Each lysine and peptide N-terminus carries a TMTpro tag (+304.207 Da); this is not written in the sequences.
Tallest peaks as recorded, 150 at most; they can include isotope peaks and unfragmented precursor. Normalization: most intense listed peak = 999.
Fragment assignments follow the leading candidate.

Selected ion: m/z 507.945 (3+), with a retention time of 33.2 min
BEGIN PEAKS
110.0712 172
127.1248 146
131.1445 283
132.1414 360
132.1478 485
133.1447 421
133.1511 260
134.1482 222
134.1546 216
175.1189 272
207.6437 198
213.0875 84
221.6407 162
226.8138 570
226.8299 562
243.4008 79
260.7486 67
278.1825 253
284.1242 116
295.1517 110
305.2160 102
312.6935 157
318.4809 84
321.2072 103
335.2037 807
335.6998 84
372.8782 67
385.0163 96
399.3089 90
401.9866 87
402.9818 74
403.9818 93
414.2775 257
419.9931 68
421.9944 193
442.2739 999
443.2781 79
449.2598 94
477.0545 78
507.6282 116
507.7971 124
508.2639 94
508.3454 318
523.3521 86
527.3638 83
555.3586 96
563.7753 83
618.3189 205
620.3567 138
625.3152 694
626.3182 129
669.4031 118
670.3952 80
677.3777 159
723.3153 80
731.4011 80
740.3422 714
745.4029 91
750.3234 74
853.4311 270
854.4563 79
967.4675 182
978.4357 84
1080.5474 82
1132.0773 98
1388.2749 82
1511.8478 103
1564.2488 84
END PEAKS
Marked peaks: 175.12 y1 +R | 625.32 y6 | 740.34 y7 +D | 853.43 y8 +I | 967.47 y9 +N | 1080.55 y10 +L | 442.27 b1 +H | 221.64 b1^2 | 555.36 b2 +L | 278.18 b2^2 | 669.40 b3 +N | 335.20 b3^2 | 449.26 b5^2 +ID | 295.15 y2-NH3 | 723.32 y7-NH3 | 414.28 a1 | 527.36 a2 | 110.07 immonium H | 305.22 whole tag | 127.12 reporter | 131.14 reporter | 132.14 reporter | 132.15 reporter | 133.14 reporter | 133.15 reporter | 134.15 reporter | 134.15 reporter | 443.28 b1 isotope | 626.32 y6 isotope
ID: HLNIDGGQAHR [almost certain, 99%]
Formula: C58[13C]7H105N21[15N]2O19
Monoisotopic mass: 1520.8133 Da
Intensity explained: 61%
Bond coverage: 6 of 10
Protein match: Exonuclease (B9G79_03145, A0A1Z3N582)
Protein positions: 146-156
Species: Bdellovibrio bacteriovorus
Precursor neutral mass: 1520.813 Da
Order not shown by the fragments: G6-H10

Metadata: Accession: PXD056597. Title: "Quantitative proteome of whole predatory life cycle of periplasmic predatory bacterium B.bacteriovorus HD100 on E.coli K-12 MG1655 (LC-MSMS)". The sample derives from Bdellovibrio bacteriovorus HD100. Recorded for this sample: strain: HD100 and K-12 MG1655; material: cell pellet; genotype: wild type; medium: Ca/HEPES buffer. The protease here was trypsin. Spectra from Orbitrap Fusion Lumos.